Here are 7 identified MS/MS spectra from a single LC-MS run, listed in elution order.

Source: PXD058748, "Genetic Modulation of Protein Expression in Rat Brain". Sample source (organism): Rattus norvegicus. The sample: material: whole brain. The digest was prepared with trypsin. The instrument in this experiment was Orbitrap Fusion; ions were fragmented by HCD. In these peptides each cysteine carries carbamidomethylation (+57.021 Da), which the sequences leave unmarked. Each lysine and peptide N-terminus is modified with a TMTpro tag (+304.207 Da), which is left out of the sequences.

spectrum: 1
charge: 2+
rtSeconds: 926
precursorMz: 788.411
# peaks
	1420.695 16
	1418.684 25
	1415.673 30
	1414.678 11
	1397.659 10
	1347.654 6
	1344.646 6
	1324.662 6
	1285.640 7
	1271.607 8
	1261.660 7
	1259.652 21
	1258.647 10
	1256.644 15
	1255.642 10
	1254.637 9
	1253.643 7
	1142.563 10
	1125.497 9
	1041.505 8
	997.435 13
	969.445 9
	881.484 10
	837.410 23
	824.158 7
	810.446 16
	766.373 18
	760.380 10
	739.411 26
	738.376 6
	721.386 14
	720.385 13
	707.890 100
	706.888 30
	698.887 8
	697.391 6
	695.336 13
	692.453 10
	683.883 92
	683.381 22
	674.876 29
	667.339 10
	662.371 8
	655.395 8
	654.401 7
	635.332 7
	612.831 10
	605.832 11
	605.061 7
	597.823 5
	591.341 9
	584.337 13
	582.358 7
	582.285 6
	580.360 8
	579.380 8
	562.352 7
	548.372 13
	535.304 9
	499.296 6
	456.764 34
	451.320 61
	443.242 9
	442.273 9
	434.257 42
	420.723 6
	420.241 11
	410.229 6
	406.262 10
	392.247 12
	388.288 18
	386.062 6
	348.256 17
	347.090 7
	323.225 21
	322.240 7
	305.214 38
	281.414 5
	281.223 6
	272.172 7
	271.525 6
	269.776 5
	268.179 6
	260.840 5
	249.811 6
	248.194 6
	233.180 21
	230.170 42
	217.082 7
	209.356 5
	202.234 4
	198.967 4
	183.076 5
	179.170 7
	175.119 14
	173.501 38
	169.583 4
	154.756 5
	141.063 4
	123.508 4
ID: ETCAACQK - 99%
Bond coverage: 7 of 7
Explained peaks:
* 305.214 = cleaved tag
* 406.262 = a1
* 434.257 = b1
* 451.320 = y1
* 535.304 = b2
* 562.352 = y2-NH3
* 579.380 = y2
* 667.339 = a3
* 695.336 = b3
* 738.376 = a4
* 739.411 = y3
* 766.373 = b4
* 810.446 = y4
* 837.410 = b5
* 881.484 = y5
* 969.445 = a6
* 997.435 = b6
* 1041.505 = y6
* 1125.497 = b7
* 1142.563 = y7

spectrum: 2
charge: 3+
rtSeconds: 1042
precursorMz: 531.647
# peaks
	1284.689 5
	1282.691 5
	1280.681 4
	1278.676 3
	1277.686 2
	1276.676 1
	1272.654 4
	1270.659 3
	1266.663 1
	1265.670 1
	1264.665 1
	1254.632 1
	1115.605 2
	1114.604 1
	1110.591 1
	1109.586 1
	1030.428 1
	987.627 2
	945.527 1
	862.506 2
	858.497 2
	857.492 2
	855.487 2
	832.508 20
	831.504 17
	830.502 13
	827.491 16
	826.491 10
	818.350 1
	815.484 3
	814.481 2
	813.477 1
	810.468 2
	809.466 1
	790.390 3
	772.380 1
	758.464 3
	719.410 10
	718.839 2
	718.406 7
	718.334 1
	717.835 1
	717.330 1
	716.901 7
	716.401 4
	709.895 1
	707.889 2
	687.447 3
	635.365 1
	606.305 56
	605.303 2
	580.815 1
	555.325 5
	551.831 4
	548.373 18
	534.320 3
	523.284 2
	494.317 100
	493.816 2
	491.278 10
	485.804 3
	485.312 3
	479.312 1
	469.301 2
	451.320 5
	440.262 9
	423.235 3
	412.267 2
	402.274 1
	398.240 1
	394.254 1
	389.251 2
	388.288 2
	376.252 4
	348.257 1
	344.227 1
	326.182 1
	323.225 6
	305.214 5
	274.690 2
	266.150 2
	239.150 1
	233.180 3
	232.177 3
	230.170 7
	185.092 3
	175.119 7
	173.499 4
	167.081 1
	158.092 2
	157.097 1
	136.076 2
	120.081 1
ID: ADDPSVRPK - 99%
Bond coverage: 6 of 8; Source protein: Melanoma-associated antigen E1 (Magee1, A1A5P9); Organism: Rattus norvegicus
Explained peaks:
* 157.097 = internal PS-CO
* 167.081 = internal PS-H2O
* 185.092 = internal PS
* 274.690 = y2^2
* 305.214 = cleaved tag
* 344.227 = y3-NH3^2
* 348.257 = a1
* 376.252 = b1
* 402.274 = y4^2
* 440.262 = internal PSVR
* 451.320 = y1
* 485.312 = y6-H2O^2
* 485.804 = y6-NH3^2
* 491.278 = b2
* 494.317 = y6^2
* 523.284 = b7^2
* 548.373 = y2
* 551.831 = y7^2
* 606.305 = b3
* 687.447 = y3-NH3
* 772.380 = b5-H2O
* 790.390 = b5
* 987.627 = y6

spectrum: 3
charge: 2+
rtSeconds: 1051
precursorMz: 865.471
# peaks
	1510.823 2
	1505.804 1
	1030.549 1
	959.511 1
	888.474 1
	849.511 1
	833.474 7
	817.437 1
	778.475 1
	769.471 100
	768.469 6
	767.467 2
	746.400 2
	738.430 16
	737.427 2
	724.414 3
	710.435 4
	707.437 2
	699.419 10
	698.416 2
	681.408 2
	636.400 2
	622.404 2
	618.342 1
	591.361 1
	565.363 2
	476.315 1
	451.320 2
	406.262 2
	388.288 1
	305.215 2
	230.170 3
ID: TM[Oxidation]EQAAAAANK - 90%
Bond coverage: 7 of 10
Explained peaks:
* 305.215 = cleaved tag
* 406.262 = b1
* 451.320 = y1
* 565.363 = y2
* 618.342 = b3-CH4SO
* 636.400 = y3
* 707.437 = y4
* 746.400 = b4-CH4SO
* 778.475 = y5
* 817.437 = b5-CH4SO
* 833.474 = parent-CH4SO^2
* 849.511 = y6
* 888.474 = b6-CH4SO
* 959.511 = b7-CH4SO
* 1030.549 = b8-CH4SO

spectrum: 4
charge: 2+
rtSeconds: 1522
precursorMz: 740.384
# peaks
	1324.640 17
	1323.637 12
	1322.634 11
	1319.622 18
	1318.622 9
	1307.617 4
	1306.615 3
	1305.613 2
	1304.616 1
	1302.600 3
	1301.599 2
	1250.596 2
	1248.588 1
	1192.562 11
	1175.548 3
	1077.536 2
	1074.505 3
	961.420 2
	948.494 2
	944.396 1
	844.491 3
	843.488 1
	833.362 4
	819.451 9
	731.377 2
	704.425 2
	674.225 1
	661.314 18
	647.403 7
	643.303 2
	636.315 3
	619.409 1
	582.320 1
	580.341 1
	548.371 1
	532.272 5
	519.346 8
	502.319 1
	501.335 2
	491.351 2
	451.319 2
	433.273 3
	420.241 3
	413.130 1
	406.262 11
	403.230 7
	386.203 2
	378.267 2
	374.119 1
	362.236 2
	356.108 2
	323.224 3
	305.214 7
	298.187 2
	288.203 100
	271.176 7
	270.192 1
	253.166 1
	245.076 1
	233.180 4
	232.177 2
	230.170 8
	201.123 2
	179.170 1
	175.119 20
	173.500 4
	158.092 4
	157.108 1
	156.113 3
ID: TIQGDEEDLR - 99%
Bond coverage: 9 of 9; Source protein: Alpha-soluble NSF attachment protein (Napa, P54921); Organism: Rattus norvegicus
Explained peaks:
* 157.108 = y1-H2O
* 158.092 = y1-NH3
* 175.119 = y1
* 245.076 = internal DE
* 270.192 = y2-H2O
* 271.176 = y2-NH3
* 288.203 = y2
* 305.214 = cleaved tag
* 356.108 = internal DEE-H2O
* 374.119 = internal DEE
* 378.267 = a1
* 386.203 = y3-NH3
* 403.230 = y3
* 406.262 = b1
* 491.351 = a2
* 501.335 = b2-H2O
* 519.346 = b2
* 532.272 = y4
* 619.409 = a3
* 643.303 = y5-H2O
* 647.403 = b3
* 661.314 = y5
* 704.425 = b4
* 731.377 = parent-H2O^2
* 819.451 = b5
* 833.362 = y7
* 944.396 = y8-NH3
* 948.494 = b6
* 961.420 = y8
* 1074.505 = y9
* 1077.536 = b7
* 1175.548 = b8-NH3
* 1192.562 = b8

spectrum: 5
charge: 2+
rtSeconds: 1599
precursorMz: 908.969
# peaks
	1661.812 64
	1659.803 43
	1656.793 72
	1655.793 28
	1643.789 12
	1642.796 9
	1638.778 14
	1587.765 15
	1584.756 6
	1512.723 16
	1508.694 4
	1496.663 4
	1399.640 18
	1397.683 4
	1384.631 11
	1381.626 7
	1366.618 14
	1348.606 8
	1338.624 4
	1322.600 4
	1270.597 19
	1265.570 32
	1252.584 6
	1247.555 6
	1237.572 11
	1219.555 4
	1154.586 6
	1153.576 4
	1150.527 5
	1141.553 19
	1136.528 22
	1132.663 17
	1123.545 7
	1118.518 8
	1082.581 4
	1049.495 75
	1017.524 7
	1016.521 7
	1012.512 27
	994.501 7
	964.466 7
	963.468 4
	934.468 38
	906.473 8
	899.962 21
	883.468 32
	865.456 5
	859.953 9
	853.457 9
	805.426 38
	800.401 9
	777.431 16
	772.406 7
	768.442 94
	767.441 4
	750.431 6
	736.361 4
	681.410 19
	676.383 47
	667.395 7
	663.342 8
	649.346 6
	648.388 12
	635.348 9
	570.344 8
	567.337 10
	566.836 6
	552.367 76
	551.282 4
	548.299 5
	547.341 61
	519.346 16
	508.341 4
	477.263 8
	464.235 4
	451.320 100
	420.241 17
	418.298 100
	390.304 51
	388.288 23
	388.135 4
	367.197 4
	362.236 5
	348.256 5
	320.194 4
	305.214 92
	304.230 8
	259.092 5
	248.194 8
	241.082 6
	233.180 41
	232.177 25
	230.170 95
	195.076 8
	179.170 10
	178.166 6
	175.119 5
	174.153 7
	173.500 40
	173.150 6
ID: LEEEEDSETK - 99%
Bond coverage: 9 of 9; Source protein: Vacuolar protein sorting-associated protein 33B (Vps33b, Q63616); Organism: Rattus norvegicus
Explained peaks:
* 241.082 = internal EE-H2O
* 259.092 = internal EE
* 305.214 = cleaved tag
* 388.135 = internal EEE
* 390.304 = a1
* 418.298 = b1
* 451.320 = y1
* 519.346 = a2
* 547.341 = b2
* 552.367 = y2
* 648.388 = a3
* 676.383 = b3
* 681.410 = y3
* 750.431 = y4-H2O
* 768.442 = y4
* 777.431 = a4
* 805.426 = b4
* 865.456 = y5-H2O
* 883.468 = y5
* 899.962 = parent-H2O^2
* 906.473 = a5
* 934.468 = b5
* 994.501 = y6-H2O
* 1012.512 = y6
* 1049.495 = b6
* 1118.518 = b7-H2O
* 1123.545 = y7-H2O
* 1136.528 = b7
* 1141.553 = y7
* 1237.572 = a8
* 1247.555 = b8-H2O
* 1252.584 = y8-H2O
* 1265.570 = b8
* 1270.597 = y8
* 1338.624 = a9
* 1348.606 = b9-H2O
* 1366.618 = b9
* 1381.626 = y9-H2O
* 1399.640 = y9

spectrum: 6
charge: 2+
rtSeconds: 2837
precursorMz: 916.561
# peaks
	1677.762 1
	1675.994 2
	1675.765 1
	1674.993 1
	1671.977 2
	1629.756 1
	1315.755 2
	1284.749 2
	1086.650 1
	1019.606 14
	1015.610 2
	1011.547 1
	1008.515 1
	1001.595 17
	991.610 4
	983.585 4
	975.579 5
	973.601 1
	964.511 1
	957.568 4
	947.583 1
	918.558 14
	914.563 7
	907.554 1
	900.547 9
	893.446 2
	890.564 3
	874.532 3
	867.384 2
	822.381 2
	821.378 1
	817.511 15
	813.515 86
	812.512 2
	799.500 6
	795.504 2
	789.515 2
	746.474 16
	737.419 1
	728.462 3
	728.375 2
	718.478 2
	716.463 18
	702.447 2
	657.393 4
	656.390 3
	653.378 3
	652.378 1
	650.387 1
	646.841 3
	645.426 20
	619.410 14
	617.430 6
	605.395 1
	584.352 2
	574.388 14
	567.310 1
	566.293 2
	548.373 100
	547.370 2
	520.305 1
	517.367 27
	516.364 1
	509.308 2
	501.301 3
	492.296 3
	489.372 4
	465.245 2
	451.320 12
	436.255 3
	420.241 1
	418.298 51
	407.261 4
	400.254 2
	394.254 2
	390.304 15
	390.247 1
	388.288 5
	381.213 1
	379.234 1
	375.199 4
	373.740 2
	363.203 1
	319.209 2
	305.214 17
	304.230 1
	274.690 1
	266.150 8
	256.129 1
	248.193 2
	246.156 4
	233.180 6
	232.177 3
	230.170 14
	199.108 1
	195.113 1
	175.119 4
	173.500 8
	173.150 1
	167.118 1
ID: LVGATATTPPAPK - 99%
Bond coverage: 12 of 12; Source protein: UAP56-interacting factor (Fyttd1, Q7TQ84); Organism: Rattus norvegicus
Explained peaks:
* 167.118 = internal PP-CO
* 195.113 = internal PP
* 199.108 = internal TP
* 266.150 = internal PPA
* 305.214 = cleaved tag
* 363.203 = internal PPAP
* 390.304 = a1
* 418.298 = b1
* 451.320 = y1
* 489.372 = a2
* 517.367 = b2
* 548.373 = y2
* 574.388 = b3
* 617.430 = a4
* 619.410 = y3
* 645.426 = b4
* 716.463 = y4
* 718.478 = a5
* 728.462 = b5-H2O
* 746.474 = b5
* 789.515 = a6
* 799.500 = b6-H2O
* 813.515 = y5
* 817.511 = b6
* 890.564 = a7
* 900.547 = b7-H2O
* 907.554 = parent-H2O^2
* 914.563 = y6
* 918.558 = b7
* 991.610 = a8
* 1001.595 = b8-H2O
* 1015.610 = y7
* 1019.606 = b8
* 1086.650 = y8
* 1284.749 = b11
* 1315.755 = y11

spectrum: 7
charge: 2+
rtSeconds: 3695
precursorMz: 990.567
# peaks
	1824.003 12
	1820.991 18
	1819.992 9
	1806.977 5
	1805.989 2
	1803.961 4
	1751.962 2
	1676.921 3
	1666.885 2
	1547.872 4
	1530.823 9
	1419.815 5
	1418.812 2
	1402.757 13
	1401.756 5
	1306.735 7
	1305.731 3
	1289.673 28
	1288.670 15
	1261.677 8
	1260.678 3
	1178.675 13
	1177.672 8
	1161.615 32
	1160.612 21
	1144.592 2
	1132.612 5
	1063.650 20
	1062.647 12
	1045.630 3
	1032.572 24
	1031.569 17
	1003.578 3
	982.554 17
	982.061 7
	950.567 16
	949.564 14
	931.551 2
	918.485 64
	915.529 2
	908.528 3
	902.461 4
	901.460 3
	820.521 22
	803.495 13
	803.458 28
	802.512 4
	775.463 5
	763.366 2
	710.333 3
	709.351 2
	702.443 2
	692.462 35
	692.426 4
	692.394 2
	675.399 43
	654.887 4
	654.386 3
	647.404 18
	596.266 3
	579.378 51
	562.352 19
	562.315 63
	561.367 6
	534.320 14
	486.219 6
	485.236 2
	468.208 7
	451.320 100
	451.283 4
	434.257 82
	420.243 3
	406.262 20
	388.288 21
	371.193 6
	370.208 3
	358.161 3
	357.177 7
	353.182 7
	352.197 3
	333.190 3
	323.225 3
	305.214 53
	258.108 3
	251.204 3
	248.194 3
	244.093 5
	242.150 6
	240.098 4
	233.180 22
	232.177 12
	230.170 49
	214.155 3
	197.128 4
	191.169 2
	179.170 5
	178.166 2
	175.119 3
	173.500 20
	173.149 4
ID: EQLQDLEQLQK - 99%
Bond coverage: 10 of 10; Source protein: Nuclear mitotic apparatus protein 1 (Numa1, F1LW91); Organism: Rattus norvegicus
Explained peaks:
* 214.155 = internal QL-CO
* 240.098 = internal EQ-H2O
* 242.150 = internal QL
* 244.093 = internal QD
* 258.108 = internal EQ
* 305.214 = cleaved tag
* 353.182 = internal LEQ-H2O
* 357.177 = internal LQD
* 358.161 = internal DLE
* 370.208 = internal QLQ
* 371.193 = internal LEQ
* 406.262 = a1
* 434.257 = b1
* 451.320 = y1
* 485.236 = internal QLQD
* 486.219 = internal QDLE
* 534.320 = a2
* 561.367 = y2-H2O
* 562.315 = b2
* 562.352 = y2-NH3
* 579.378 = y2
* 647.404 = a3
* 675.399 = b3
* 692.462 = y3
* 775.463 = a4
* 802.512 = y4-H2O
* 803.458 = b4
* 803.495 = y4-NH3
* 820.521 = y4
* 901.460 = b5-NH3
* 918.485 = b5
* 931.551 = y5-H2O
* 949.564 = y5
* 950.567 = y5 13C
* 982.061 = parent-NH3^2
* 982.554 = parent-NH3^2 13C
* 1003.578 = a6
* 1031.569 = b6
* 1045.630 = y6-NH3
* 1062.647 = y6
* 1132.612 = a7
* 1160.612 = b7
* 1177.672 = y7
* 1260.678 = a8
* 1288.670 = b8
* 1305.731 = y8
* 1401.756 = b9
* 1418.812 = y9